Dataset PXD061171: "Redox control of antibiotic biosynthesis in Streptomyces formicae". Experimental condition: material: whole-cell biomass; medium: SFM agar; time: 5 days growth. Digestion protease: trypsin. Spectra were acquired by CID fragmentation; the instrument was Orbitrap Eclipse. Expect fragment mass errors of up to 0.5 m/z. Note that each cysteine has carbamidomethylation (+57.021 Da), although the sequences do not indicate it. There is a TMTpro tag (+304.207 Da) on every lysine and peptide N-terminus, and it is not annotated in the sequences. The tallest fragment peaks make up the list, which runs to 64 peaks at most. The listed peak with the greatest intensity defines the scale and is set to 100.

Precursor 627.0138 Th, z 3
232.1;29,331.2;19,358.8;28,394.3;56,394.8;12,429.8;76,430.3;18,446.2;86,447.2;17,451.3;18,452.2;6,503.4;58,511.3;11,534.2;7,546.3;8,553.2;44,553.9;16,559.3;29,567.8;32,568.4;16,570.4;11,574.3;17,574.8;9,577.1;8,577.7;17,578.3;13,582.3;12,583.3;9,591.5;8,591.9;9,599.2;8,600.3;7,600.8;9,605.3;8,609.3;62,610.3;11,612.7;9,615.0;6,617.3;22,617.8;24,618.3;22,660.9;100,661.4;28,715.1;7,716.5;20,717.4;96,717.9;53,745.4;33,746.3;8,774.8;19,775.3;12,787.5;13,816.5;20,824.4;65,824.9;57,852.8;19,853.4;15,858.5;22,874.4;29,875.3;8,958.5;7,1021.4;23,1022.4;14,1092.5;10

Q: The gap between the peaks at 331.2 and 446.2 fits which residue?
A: The residue matching the gap of 115.0 is aspartate (D), residue mass 115.0.

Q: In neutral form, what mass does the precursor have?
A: With 1.00728 as the proton mass, (m/z − 1.00728) × 3 = 1878.020 Da.

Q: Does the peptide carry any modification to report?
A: The answer is no.

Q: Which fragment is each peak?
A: y2 at 232.1 | y3 at 331.2 | y4 at 446.2 | y5 at 559.3 | y7 at 745.4 | y8 at 874.4 | y9 at 1021.4 | y9^2+ at 511.3 | y10 at 1092.5 | y11^2+ at 582.3 | b3 at 546.3 | b4 at 617.3 | b5 at 716.5 | b6 at 787.5 | b6^2+ at 394.3 | b7 at 858.5 | b8^2+ at 503.4 | b9^2+ at 567.8 | b11^2+ at 660.9 | b13^2+ at 774.8 | b14^2+ at 824.4 | y7 isotope at 746.3 | y8 isotope at 875.3 | y9 isotope at 1022.4

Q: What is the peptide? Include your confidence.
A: AAVAVAAFEDALDVGR (near certain)

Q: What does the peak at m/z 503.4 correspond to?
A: mz=503.4; ion=b8^2+; description=the first 8 residues (AAVAVAAF), charge 2+

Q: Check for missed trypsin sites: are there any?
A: It has none.